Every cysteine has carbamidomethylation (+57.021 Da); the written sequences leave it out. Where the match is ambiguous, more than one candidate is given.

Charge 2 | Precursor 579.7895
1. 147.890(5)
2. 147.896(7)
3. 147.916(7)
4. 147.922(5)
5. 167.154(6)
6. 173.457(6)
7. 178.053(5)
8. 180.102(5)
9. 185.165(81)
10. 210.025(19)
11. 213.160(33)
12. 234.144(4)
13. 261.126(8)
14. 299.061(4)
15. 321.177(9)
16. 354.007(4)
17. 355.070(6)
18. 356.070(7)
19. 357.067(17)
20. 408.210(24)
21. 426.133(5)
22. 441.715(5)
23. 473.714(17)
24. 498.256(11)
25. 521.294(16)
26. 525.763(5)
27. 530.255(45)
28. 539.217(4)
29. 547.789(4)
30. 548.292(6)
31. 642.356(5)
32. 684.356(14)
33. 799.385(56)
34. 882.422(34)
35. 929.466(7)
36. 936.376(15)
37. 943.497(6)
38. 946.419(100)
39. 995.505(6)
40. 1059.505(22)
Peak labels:
ion	m/z
a2	185.165
b2	213.160
y2	234.144
int(LM[Oxidation])	261.126
y3	321.177
y4	408.210
int(M[Oxidation]DY)	426.133
y8-CH4SO 2+	441.715
y8 2+	473.714
y9-CH4SO 2+	498.256
y5	521.294
y9 2+	530.255
int(LM[Oxidation]DY)	539.217
p-CH4SO 2+	547.789
y6	684.356
y7	799.385
y8-CH4SO	882.422
y8	946.419
y9-CH4SO	995.505
y9	1059.505
Proposed peptide: VLM[Oxidation]DYISSSK, 99%
Chemical formula: C50H83N11O18S
Precursor error: +0.5 ppm
Stretches of unproven order: S9-K10

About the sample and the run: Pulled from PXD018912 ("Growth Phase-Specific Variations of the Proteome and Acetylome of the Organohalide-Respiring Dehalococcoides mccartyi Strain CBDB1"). The sample is from Dehalococcoides mccartyi CBDB1. Experimental condition: strain: CBDB1; material: cells; medium: carbonate-buffered synthetic medium with acetate, hydrogen and 1,2,3-trichlorobenzene. For digestion, trypsin was used.